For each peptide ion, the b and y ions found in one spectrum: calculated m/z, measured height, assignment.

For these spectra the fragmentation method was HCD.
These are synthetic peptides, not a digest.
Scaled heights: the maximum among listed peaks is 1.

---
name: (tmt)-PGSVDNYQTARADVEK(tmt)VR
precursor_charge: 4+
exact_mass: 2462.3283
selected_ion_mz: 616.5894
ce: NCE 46
peaks:
  - [175.119, 1.00, "y1"]
  - [254.167, 0.03, "y4^3"]
  - [274.187, 0.06, "y2"]
  - [316.226, 0.07, "y3^2"]
  - [384.244, 0.14, "b2"]
  - [430.282, 0.26, "y5^2"]
  - [471.276, 0.53, "b3"]
  - [523.314, 0.06, "y7^2"]
  - [570.345, 0.16, "b4"]
  - [631.445, 0.07, "y3"]
  - [685.372, 0.46, "b5"]
  - [687.407, 0.05, "y10^2"]
  - [745.383, 0.10, "b12^2"]
  - [751.436, 0.03, "y11^2"]
  - [799.415, 0.24, "b6"]
  - [802.897, 0.05, "b13^2"]
  - [832.968, 0.03, "y12^2"]
  - [859.556, 0.11, "y5"]
  - [889.989, 0.07, "y13^2"]
  - [947.503, 0.04, "y14^2"]
  - [962.478, 0.04, "b7"]
  - [974.583, 0.03, "y6"]
  - [1040.553, 0.04, "y16^2"]
  - [1069.064, 0.03, "y17^2"]

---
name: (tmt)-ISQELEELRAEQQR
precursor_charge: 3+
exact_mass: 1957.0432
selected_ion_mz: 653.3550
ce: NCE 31
peaks:
  - [175.119, 0.28, "y1"]
  - [343.254, 0.16, "b1"]
  - [430.286, 0.05, "b2"]
  - [431.236, 0.17, "y3"]
  - [450.754, 1.00, "y7^2"]
  - [515.275, 0.35, "y8^2"]
  - [558.345, 0.15, "b3"]
  - [560.279, 0.11, "y4"]
  - [631.316, 0.29, "y5"]
  - [636.339, 0.48, "y10^2"]
  - [664.375, 0.12, "b9^2"]
  - [687.387, 0.50, "b4"]
  - [699.893, 0.05, "b10^2"]
  - [764.414, 0.36, "b11^2"]
  - [800.472, 0.16, "b5"]
  - [808.405, 0.33, "y13^2"]
  - [828.444, 0.19, "b12^2"]
  - [892.473, 0.32, "b13^2"]
  - [929.514, 0.20, "b6"]
  - [1058.557, 0.19, "b7"]

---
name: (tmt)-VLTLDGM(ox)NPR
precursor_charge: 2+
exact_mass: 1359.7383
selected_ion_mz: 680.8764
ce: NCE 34
peaks:
  - [175.119, 0.11, "y1"]
  - [272.172, 0.37, "y2"]
  - [329.239, 0.90, "b1"]
  - [386.215, 0.10, "y3"]
  - [442.323, 0.44, "b2"]
  - [543.370, 0.29, "b3"]
  - [590.271, 0.71, "y5"]
  - [656.454, 0.17, "b4"]
  - [705.298, 0.07, "y6"]
  - [771.481, 1.00, "b5"]
  - [818.383, 0.05, "y7"]
  - [828.503, 0.14, "b6"]
  - [919.430, 0.11, "y8"]
  - [975.538, 0.06, "b7"]
  - [1032.514, 0.17, "y9"]
  - [1089.581, 0.11, "b8"]

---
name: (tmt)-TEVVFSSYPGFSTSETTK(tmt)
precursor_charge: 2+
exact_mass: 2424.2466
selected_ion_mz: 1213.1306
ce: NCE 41
peaks:
  - [331.218, 0.21, "b1"]
  - [376.276, 0.23, "y1"]
  - [460.260, 1.00, "b2"]
  - [477.323, 0.14, "y2"]
  - [559.329, 0.75, "b3"]
  - [578.371, 0.21, "y3"]
  - [658.397, 0.44, "b4"]
  - [707.414, 0.06, "y4"]
  - [794.446, 0.10, "y5"]
  - [805.466, 0.18, "b5"]
  - [892.498, 0.13, "b6"]
  - [895.493, 0.05, "y6"]
  - [979.530, 0.06, "b7"]
  - [982.525, 0.07, "y7"]
  - [1283.668, 0.09, "y10"]

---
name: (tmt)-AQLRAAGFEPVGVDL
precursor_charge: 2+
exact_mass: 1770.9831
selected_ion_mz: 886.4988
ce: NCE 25
peaks:
  - [132.102, 0.01, "y1"]
  - [247.129, 0.18, "y2"]
  - [301.207, 0.08, "b1"]
  - [346.197, 0.02, "y3"]
  - [403.219, 0.03, "y4"]
  - [429.266, 0.05, "b2"]
  - [449.277, 0.01, "b7^2"]
  - [502.287, 0.02, "y5"]
  - [522.811, 0.04, "b8^2"]
  - [542.350, 0.03, "b3"]
  - [587.333, 0.47, "b9^2"]
  - [599.340, 0.32, "y6"]
  - [635.859, 0.23, "b10^2"]
  - [685.393, 0.41, "b11^2"]
  - [698.451, 0.03, "b4"]
  - [713.904, 0.63, "b12^2"]
  - [728.383, 0.03, "y7"]
  - [763.438, 0.66, "b13^2"]
  - [769.488, 0.02, "b5"]
  - [820.952, 1.00, "b14^2"]
  - [840.525, 0.05, "b6"]
  - [897.547, 0.02, "b7"]
  - [1044.615, 0.05, "b8"]
  - [1173.658, 0.20, "b9"]
  - [1230.648, 0.01, "y12"]
  - [1343.732, 0.01, "y13"]
  - [1369.779, 0.04, "b11"]
  - [1426.800, 0.03, "b12"]
  - [1471.790, 0.01, "y14"]

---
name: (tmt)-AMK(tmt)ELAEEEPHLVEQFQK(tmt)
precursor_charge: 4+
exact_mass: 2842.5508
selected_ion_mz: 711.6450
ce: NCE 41
peaks:
  - [301.207, 0.04, "b1"]
  - [376.276, 0.25, "y1"]
  - [395.257, 0.02, "b3^2"]
  - [432.248, 0.01, "b2"]
  - [459.778, 0.12, "b4^2"]
  - [504.334, 0.16, "y2"]
  - [516.320, 0.18, "b5^2"]
  - [551.838, 0.28, "b6^2"]
  - [575.308, 0.12, "b11^3"]
  - [613.003, 0.02, "b12^3"]
  - [616.360, 0.48, "b7^2"]
  - [651.403, 0.18, "y3"]
  - [680.881, 0.65, "b8^2"]
  - [745.402, 1.00, "b9^2"]
  - [779.461, 0.09, "y4"]
  - [793.929, 0.21, "b10^2"]
  - [848.458, 0.03, "y17^3"]
  - [862.458, 0.04, "b11^2"]
  - [908.504, 0.14, "y5"]
  - [918.548, 0.02, "b4"]
  - [1007.572, 0.12, "y6"]
  - [1031.632, 0.01, "b5"]
  - [1102.669, 0.02, "b6"]
  - [1120.656, 0.04, "y7"]
  - [1231.712, 0.01, "b7"]
  - [1360.755, 0.01, "b8"]
  - [1489.797, 0.01, "b9"]